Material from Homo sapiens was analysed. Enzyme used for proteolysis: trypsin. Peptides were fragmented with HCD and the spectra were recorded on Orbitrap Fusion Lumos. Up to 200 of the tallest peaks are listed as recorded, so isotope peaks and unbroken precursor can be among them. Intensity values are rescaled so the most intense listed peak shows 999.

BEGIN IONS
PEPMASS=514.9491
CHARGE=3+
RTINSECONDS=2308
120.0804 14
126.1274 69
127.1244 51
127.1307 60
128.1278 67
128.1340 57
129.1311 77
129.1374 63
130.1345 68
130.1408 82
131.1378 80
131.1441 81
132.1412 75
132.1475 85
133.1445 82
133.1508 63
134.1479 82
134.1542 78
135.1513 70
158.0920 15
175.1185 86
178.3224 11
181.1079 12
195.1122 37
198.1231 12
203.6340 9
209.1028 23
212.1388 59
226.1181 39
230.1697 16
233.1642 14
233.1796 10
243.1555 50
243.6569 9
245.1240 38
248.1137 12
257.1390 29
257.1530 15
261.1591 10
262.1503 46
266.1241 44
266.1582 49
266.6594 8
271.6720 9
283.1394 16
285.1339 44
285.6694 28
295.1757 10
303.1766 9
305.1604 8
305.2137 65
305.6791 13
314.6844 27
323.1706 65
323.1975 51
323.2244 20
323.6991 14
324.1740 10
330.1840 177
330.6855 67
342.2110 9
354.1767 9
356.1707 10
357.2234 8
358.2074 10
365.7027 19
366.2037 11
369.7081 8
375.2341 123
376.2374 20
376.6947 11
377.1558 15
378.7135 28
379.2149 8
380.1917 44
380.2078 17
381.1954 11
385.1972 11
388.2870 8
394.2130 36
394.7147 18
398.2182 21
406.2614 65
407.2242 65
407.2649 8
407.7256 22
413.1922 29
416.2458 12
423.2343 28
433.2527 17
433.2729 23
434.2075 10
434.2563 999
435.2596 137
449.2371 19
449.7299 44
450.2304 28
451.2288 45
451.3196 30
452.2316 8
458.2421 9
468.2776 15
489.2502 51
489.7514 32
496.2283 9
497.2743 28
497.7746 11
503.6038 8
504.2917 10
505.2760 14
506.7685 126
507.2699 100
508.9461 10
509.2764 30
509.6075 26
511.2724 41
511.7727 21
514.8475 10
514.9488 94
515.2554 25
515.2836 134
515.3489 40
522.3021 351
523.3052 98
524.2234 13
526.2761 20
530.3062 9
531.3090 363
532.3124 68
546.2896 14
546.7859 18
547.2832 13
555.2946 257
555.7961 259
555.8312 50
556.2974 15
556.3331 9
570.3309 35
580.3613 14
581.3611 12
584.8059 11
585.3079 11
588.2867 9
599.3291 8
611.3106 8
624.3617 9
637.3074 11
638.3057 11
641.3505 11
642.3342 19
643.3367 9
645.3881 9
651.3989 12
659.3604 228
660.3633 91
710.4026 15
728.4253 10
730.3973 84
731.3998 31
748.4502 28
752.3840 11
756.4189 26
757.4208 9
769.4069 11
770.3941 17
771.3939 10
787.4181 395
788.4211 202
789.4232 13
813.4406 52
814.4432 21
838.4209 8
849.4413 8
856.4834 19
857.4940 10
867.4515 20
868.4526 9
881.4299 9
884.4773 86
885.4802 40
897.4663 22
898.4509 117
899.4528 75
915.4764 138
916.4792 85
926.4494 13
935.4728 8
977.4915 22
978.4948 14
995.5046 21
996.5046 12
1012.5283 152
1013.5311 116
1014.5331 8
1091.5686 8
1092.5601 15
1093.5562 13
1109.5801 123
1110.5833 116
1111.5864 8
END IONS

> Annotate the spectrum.
* 120.0804 = imm F
* 126.1274 = reporter
* 127.1244 = reporter
* 127.1307 = reporter
* 128.1278 = reporter
* 128.1340 = reporter
* 129.1311 = reporter
* 129.1374 = reporter
* 130.1345 = reporter
* 130.1408 = reporter
* 131.1378 = reporter
* 131.1441 = reporter
* 132.1412 = reporter
* 132.1475 = reporter
* 133.1445 = reporter
* 133.1508 = reporter
* 134.1479 = reporter
* 134.1542 = reporter
* 135.1513 = reporter
* 158.0920 = y1-NH3
* 175.1185 = y1
* 181.1079 = internal AH-CO
* 195.1122 = internal PP
* 198.1231 = internal PQ-CO
* 209.1028 = internal AH
* 226.1181 = internal PQ
* 233.1642 = internal FL-CO
* 245.1240 = y2-NH3
* 257.1390 = internal HF-CO
* 261.1591 = internal FL
* 262.1503 = y2
* 266.1241 = internal GAH
* 283.1394 = internal PQG
* 285.1339 = internal HF
* 305.2137 = tag ion
* 323.1706 = internal PPQ
* 330.1840 = y5++
* 330.6855 = y5++ iso1
* 354.1767 = internal PQGA
* 356.1707 = internal AHF
* 357.2234 = y3-H2O
* 358.2074 = y3-NH3
* 365.7027 = y6++
* 366.2037 = y6++ iso1
* 375.2341 = y3
* 376.2374 = y3 iso1
* 380.1917 = internal PPQG
* 381.1954 = internal PPQG iso1
* 394.2130 = y7++
* 394.7147 = y7++ iso1
* 398.2182 = internal HFL
* 406.2614 = a1
* 407.2649 = a1 iso1
* 413.1922 = internal GAHF
* 434.2563 = b1
* 435.2596 = b1 iso1
* 449.2371 = y8-H2O++
* 449.7299 = y8-NH3++
* 450.2304 = y8-NH3++ iso1
* 451.2288 = internal PPQGA
* 452.2316 = internal PPQGA iso1
* 458.2421 = y8++
* 504.2917 = y4-H2O
* 505.2760 = y4-NH3
* 506.7685 = y9++
* 507.2699 = y9++ iso1
* 508.9461 = precursor-H2O+++
* 509.2764 = precursor-NH3+++
* 509.6075 = precursor-NH3+++ iso1
* 511.2724 = b7++
* 511.7727 = b7++ iso1
* 514.9488 = precursor+++
* 515.2836 = precursor+++ iso1
* 522.3021 = y4
* 523.3052 = y4 iso1
* 531.3090 = b2
* 532.3124 = b2 iso1
* 546.2896 = y10-H2O++
* 546.7859 = y10-NH3++
* 547.2832 = y10-NH3++ iso1
* 555.2946 = y10++
* 555.7961 = y10++ iso1
* 556.2974 = y10++ iso2
* 584.8059 = b8++
* 585.3079 = b8++ iso1
* 588.2867 = internal PPQGAH
* 638.3057 = internal PQGAHF
* 641.3505 = b9++
* 642.3342 = y5-NH3
* 643.3367 = y5-NH3 iso1
* 659.3604 = y5
* 660.3633 = y5 iso1
* 728.4253 = a4
* 730.3973 = y6
* 731.3998 = y6 iso1
* 756.4189 = b4
* 757.4208 = b4 iso1
* 769.4069 = y7-H2O
* 770.3941 = y7-NH3
* 771.3939 = y7-NH3 iso1
* 787.4181 = y7
* 788.4211 = y7 iso1
* 789.4232 = y7 iso2
* 813.4406 = b5
* 814.4432 = b5 iso1
* 856.4834 = a6
* 857.4940 = a6 iso1
* 867.4515 = b6-NH3
* 868.4526 = b6-NH3 iso1
* 884.4773 = b6
* 885.4802 = b6 iso1
* 897.4663 = y8-H2O
* 898.4509 = y8-NH3
* 899.4528 = y8-NH3 iso1
* 915.4764 = y8
* 916.4792 = y8 iso1
* 995.5046 = y9-NH3
* 996.5046 = y9-NH3 iso1
* 1012.5283 = y9
* 1013.5311 = y9 iso1
* 1014.5331 = y9 iso2
* 1091.5686 = y10-H2O
* 1092.5601 = y10-NH3
* 1093.5562 = y10-NH3 iso1
* 1109.5801 = y10
* 1110.5833 = y10 iso1
* 1111.5864 = y10 iso2

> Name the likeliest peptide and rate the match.
(+304.21)-EPPQGAHFLSR (prob. 0.99)

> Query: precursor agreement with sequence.
m/z calculated: 514.9498. Resulting error: -1.3 ppm.

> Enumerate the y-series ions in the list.
y1, y2, y3, y4, y5, y6, y7, y8, y9 and y10.

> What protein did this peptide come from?
Dihydrofolate reductase (DHFR, P00374), residues 82 to 92.

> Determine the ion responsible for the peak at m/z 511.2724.
m/z 511.2724 corresponds to b7++, i.e. the first 7 residues (EPPQGAH), charge 2+.